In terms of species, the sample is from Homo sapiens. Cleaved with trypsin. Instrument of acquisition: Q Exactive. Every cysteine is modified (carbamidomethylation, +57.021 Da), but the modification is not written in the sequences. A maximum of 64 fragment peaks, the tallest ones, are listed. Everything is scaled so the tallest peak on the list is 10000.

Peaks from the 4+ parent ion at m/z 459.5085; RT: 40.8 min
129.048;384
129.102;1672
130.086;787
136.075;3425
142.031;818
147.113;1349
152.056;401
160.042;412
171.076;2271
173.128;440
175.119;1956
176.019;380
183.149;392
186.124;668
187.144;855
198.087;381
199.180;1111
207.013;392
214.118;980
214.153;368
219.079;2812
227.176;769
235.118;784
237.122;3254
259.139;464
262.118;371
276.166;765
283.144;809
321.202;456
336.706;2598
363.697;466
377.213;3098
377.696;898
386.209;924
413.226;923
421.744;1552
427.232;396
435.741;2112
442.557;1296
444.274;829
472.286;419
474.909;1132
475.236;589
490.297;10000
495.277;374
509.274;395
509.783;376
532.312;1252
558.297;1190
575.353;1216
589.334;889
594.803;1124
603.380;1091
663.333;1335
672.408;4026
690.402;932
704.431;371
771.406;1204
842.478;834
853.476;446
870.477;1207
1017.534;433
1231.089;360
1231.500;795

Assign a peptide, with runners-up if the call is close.
RKGTDVNVFNTILTTR
Confidence in the match: high

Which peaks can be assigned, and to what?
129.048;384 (none)
129.102;1672 (none)
130.086;787 (none)
136.075;3425 (none)
142.031;818 (none)
147.113;1349 (none)
152.056;401 (none)
160.042;412 (none)
171.076;2271 (none)
173.128;440 (none)
175.119;1956 (y1)
176.019;380 (none)
183.149;392 (none)
186.124;668 (none)
187.144;855 (none)
198.087;381 (none)
199.180;1111 (none)
207.013;392 (none)
214.118;980 (none)
214.153;368 (none)
219.079;2812 (none)
227.176;769 (none)
235.118;784 (none)
237.122;3254 (none)
259.139;464 (y2-NH3)
262.118;371 (none)
276.166;765 (y2)
283.144;809 (none)
321.202;456 (none)
336.706;2598 (none)
363.697;466 (none)
377.213;3098 (y3)
377.696;898 (b7-NH3 2+)
386.209;924 (b7 2+)
413.226;923 (none)
421.744;1552 (none)
427.232;396 (b8-NH3 2+)
435.741;2112 (b8 2+)
442.557;1296 (none)
444.274;829 (none)
472.286;419 (y4-H2O)
474.909;1132 (none)
475.236;589 (none)
490.297;10000 (y4)
495.277;374 (none)
509.274;395 (b9 2+)
509.783;376 (none)
532.312;1252 (none)
558.297;1190 (b5)
575.353;1216 (none)
589.334;889 (none)
594.803;1124 (none)
603.380;1091 (y5)
663.333;1335 (none)
672.408;4026 (none)
690.402;932 (none)
704.431;371 (y6)
771.406;1204 (b7)
842.478;834 (a8)
853.476;446 (none)
870.477;1207 (b8)
1017.534;433 (b9)
1231.089;360 (none)
1231.500;795 (none)

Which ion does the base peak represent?
You are looking at y4 at m/z 490.297, which corresponds to the last 4 residues (LTTR), charge 1+.

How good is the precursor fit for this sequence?
Calculated m/z 459.5088 implies an error of -0.7 ppm.

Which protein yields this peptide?
Annexin A1 (ANXA1, P04083), residues 213 to 228.

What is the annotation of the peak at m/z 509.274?
mz=509.274; ion=b9 2+; description=the first 9 residues (RKGTDVNVF), charge 2+